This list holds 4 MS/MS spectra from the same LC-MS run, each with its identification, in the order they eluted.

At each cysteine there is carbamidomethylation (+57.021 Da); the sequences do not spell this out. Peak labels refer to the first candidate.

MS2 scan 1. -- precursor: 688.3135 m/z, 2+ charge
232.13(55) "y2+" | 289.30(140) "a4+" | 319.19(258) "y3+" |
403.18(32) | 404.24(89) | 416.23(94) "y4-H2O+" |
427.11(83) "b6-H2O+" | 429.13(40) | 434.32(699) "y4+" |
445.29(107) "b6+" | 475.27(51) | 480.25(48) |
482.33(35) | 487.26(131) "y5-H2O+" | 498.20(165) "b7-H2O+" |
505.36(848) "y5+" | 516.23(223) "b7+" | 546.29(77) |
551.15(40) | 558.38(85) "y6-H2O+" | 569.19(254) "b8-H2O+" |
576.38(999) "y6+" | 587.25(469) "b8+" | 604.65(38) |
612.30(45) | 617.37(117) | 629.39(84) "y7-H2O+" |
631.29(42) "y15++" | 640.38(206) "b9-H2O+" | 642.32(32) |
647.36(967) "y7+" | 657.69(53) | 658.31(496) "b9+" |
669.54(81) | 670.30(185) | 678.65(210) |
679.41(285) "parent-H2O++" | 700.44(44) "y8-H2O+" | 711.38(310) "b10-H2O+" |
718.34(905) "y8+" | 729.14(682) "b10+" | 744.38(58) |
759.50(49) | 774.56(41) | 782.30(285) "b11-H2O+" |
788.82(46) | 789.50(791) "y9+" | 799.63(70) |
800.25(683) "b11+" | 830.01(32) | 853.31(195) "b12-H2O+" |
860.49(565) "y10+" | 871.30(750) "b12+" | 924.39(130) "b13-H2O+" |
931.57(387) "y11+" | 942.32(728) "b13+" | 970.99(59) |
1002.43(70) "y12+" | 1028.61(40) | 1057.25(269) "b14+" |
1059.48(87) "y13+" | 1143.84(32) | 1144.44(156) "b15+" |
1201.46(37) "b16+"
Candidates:
1. GGDSGAAAAAAAADSGR (confidence 0.99)
Formula: C52H86N20O24; Explained intensity: 90%; Observed mass: 1374.612 Da

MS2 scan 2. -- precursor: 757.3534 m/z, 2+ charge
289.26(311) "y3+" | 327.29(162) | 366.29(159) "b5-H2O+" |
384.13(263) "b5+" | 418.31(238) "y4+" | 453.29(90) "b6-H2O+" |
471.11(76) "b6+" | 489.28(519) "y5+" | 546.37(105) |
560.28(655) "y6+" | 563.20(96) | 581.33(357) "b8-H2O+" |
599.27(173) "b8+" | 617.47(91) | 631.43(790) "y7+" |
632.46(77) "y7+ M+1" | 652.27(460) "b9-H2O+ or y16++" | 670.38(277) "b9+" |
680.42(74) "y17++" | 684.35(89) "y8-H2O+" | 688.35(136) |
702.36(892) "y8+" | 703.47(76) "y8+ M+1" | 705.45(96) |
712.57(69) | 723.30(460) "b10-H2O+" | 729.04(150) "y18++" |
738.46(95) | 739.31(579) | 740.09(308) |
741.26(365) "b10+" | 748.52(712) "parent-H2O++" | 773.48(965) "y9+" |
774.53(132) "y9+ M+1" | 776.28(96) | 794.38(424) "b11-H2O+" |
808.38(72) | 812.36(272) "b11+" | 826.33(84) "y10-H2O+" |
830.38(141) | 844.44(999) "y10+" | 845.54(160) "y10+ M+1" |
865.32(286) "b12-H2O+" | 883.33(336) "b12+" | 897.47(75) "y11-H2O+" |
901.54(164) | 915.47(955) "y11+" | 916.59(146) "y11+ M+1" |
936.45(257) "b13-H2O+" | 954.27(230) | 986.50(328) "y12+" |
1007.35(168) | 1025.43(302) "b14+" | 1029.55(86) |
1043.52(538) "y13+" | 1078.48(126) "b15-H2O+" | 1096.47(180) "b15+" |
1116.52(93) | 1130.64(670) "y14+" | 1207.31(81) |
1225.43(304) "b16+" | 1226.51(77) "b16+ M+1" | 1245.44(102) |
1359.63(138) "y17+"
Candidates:
1. GPGGDSGAAAAAAAAEGGR (confidence 0.99)
Formula: C59H96N22O25; Explained intensity: 83%; Observed mass: 1512.692 Da

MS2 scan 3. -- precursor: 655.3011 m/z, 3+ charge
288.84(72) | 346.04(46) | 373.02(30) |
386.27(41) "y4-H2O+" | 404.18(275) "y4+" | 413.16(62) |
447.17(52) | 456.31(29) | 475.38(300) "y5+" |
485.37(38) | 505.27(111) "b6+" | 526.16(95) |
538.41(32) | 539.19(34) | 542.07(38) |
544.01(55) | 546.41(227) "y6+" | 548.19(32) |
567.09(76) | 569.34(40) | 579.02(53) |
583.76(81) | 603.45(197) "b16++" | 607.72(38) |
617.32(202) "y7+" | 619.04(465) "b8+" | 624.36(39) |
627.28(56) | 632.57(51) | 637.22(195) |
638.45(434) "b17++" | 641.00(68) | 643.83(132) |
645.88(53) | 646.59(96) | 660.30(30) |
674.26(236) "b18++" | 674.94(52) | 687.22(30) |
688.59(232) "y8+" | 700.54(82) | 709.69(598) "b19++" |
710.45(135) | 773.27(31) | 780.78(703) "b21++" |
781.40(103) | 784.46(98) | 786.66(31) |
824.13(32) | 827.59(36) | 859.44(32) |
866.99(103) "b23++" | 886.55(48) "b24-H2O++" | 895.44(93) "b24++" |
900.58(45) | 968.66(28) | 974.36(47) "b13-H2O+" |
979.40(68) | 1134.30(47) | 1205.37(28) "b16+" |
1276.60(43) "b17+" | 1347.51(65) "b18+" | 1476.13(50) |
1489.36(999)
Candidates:
1. GGYGGLGGGGDSGAAAAAAAADGGR (confidence 0.90)
Formula: C78H122N28O32; Explained intensity: 56%; Observed mass: 1962.881 Da

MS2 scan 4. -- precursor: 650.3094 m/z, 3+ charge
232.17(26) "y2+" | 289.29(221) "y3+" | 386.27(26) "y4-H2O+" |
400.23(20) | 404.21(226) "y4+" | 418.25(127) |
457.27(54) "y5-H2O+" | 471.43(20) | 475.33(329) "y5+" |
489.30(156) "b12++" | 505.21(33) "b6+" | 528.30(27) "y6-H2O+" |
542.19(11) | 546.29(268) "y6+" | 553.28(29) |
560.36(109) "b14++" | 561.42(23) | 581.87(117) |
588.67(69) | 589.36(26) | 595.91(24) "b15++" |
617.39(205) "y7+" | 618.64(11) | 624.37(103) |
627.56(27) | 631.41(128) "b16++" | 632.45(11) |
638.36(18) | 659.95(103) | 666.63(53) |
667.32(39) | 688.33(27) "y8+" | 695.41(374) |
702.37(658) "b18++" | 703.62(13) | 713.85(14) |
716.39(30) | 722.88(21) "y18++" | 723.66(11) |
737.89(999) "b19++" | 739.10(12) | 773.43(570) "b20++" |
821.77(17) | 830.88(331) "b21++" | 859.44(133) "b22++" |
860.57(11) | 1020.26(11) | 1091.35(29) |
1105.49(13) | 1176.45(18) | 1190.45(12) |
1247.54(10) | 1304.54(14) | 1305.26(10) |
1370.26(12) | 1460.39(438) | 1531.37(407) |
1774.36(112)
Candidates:
1. GGYGGLGGGSDVAAAAAAAADGGR (confidence 0.90)
Formula: C79H125N27O31; Explained intensity: 66%; Observed mass: 1947.906 Da

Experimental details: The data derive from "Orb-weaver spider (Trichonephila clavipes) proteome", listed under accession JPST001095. Species of origin: Trichonephila clavipes. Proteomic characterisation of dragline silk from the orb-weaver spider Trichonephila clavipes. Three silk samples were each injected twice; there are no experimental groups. Sample details: material: dragline silk. enzyme=trypsin. Recorded on LTQ Orbitrap. Expect fragment mass errors of up to 0.5 m/z.